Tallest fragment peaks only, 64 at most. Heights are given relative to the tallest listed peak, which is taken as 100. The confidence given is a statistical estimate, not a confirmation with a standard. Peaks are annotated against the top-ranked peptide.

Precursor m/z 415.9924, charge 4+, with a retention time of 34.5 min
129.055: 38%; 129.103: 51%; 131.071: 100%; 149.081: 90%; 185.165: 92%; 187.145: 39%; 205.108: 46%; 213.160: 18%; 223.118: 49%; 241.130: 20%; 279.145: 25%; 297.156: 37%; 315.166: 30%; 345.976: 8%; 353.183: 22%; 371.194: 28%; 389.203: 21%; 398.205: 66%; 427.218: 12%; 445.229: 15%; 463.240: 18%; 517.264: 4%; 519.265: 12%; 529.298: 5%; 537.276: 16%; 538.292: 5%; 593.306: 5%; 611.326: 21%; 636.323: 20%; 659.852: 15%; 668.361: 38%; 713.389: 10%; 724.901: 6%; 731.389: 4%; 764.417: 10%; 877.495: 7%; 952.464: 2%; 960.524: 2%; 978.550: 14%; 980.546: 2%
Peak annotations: y6 = 636.323, y7 = 764.417, y8 = 877.495, y9 = 978.550, y12++ = 668.361, y13++ = 724.901, b2 = 213.160, y1-H2O = 129.103, y12-NH3++ = 659.852, a2 = 185.165, internal-KGE-H2O = 297.156, internal-KGE = 315.166
Leading candidate: LVINGK[Carboxymethyl]TLKGETTTK
Certainty: 70%
Alternative assignments: none close
Measured neutral mass: 1659.940 Da

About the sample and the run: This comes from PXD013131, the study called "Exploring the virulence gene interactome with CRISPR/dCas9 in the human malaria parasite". The sample derives from Plasmodium falciparum 3D7. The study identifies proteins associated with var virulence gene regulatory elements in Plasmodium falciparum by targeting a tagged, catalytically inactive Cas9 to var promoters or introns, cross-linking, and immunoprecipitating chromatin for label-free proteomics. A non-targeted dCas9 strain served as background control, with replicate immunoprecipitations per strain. Recorded for this sample: strain: 3D7. Digest: trypsin. Instrument and fragmentation method: Q Exactive HF-X, HCD.